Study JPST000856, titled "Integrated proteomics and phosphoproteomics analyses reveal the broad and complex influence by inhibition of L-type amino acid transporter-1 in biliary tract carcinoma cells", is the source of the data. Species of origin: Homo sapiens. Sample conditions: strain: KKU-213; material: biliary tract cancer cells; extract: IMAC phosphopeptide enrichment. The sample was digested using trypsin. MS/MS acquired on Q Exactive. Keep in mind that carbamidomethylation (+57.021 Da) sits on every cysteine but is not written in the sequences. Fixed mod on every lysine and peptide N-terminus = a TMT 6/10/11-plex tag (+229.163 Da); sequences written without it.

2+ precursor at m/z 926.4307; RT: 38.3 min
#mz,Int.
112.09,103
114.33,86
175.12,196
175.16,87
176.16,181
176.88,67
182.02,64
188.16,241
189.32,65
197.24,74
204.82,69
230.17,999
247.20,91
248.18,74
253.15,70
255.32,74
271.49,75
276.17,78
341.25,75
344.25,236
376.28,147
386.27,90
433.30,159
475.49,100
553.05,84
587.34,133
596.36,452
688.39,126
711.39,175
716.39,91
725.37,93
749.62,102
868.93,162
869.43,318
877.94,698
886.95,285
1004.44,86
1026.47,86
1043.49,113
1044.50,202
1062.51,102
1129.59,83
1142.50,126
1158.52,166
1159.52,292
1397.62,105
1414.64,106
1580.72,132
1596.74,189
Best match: RSNEET(+79.97)DDYGK, probability 0.95
Protein match: Cyclin-dependent kinase 12 (CDK12, Q9NYV4)
Position in protein: 153-163
Species: Homo sapiens
Precursor neutral mass: 1850.847 Da
Fragment assignments:
- y1, 376.28
- y2, 433.30
- y3, 596.36
- y4, 711.39
- b1, 386.27
- b3, 587.34
- b4, 716.39
- b7-H3PO4, 1043.49
- b8-H3PO4, 1158.52
- a4, 688.39
- immonium R-NH3, 112.09
- whole tag, 230.17